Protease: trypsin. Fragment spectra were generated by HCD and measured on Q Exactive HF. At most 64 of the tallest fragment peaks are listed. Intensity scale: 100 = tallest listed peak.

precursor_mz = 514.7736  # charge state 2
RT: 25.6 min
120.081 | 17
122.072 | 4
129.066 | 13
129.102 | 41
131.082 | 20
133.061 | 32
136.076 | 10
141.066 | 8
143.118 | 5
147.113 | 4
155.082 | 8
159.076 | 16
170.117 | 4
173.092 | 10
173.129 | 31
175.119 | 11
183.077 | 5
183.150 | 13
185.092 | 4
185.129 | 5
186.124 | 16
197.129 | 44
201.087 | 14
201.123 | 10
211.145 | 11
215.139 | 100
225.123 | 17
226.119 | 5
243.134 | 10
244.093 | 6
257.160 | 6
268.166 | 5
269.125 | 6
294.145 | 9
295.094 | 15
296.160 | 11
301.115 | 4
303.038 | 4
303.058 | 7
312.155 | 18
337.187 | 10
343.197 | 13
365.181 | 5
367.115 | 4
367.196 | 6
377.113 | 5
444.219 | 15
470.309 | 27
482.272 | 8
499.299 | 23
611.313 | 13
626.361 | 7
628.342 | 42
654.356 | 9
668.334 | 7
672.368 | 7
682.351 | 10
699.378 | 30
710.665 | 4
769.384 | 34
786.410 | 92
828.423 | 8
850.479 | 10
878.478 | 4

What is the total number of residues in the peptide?
The peptide has 9 residues.

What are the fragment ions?
215.139	a2
786.410	y7
628.342	y5
769.384	y7-NH3
133.061	y1
173.129	int(LS-CO)
699.378	y6
499.299	y4
131.082	int(SA-CO)
312.155	b3-H2O
225.123	b2-H2O
159.076	int(SA)
444.219	int(SAER)
201.087	int(AE)
183.150	int(PL-CO)
343.197	y3
611.313	y5-NH3
211.145	int(PL)
173.092	int(AE-CO)
201.123	int(LS)
682.351	y6-NH3
243.134	b2
482.272	y4-NH3
141.066	int(SA-H2O)
668.334	b6-H2O
183.077	int(AE-H2O)
878.478	b8-H2O

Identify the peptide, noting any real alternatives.
ELSAERPLN - confident, 99%

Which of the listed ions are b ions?
b2.

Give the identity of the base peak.
For m/z 215.139, the assignment is a2: the first 2 residues (EL), charge 1+, minus CO.

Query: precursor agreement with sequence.
Calc. m/z 514.7722, error +2.7 ppm.